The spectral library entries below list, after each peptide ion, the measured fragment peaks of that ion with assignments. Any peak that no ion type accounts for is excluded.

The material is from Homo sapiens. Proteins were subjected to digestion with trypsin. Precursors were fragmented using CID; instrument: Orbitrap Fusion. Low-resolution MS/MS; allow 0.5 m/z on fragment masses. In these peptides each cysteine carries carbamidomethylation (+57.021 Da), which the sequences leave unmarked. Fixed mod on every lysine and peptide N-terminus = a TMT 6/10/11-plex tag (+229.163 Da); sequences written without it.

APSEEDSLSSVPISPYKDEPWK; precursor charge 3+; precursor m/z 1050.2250
659.31 188 y3
761.26 305 y8^2+
788.33 196 y4
858.25 212 b6
903.21 103 y5
909.78 999 y11^2+
945.20 92 b7 or b16^2+
1002.76 142 y13^2+
1146.43 374 y16^2+
1181.30 394 b18^2+
1246.05 283 b19^2+
1331.44 204 b11
1424.94 268 y21^2+
1817.81 182 y11
1818.81 218 y11 13C
Confidence: 99%

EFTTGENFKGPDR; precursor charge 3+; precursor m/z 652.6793
331.27 59 a1
359.29 115 b1
444.45 101 y4
475.05 71 y6^2+
506.40 85 b2
532.01 500 y7^2+
533.44 263 y12^3+
607.40 96 b3
625.05 102 y9^2+
646.88 110 prec-H2O^3+
708.56 92 b4
726.08 136 y11^2+
757.04 429 b9^2+
765.30 73 b5
785.46 236 b10^2+
799.50 413 y12^2+
882.66 184 b12-H2O^2+
891.92 999 b12^2+
Confidence: 99%

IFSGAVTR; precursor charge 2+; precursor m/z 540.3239
175.18 149 y1
315.28 240 a1
343.26 352 b1
358.25 59 y3-NH3
490.33 183 b2
503.00 303 y5
531.58 746 prec-H2O^2+
559.48 50 b3-H2O
577.31 85 b3
590.14 237 y6
634.34 139 b4
705.33 637 b5
706.37 123 b5 13C
737.35 999 y7
738.44 164 y7 13C
804.53 810 b6
905.28 349 b7
906.35 81 b7 13C
Confidence: 99%

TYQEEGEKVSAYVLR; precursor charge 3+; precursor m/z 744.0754
494.35 108 b2
582.95 242 y8^2+
622.33 195 b3
676.33 996 y10^2+
691.42 153 y6-NH3
712.51 572 b8^2+
723.35 237 a4
751.26 175 b4
762.33 273 b9^2+
805.39 477 b10^2+ or y12^2+
841.20 568 b11^2+
869.10 215 y13^2+
880.20 237 b5
881.19 107 b5 13C
922.70 999 b12^2+
950.71 595 y14^2+
972.35 724 b13^2+
Confidence: 99%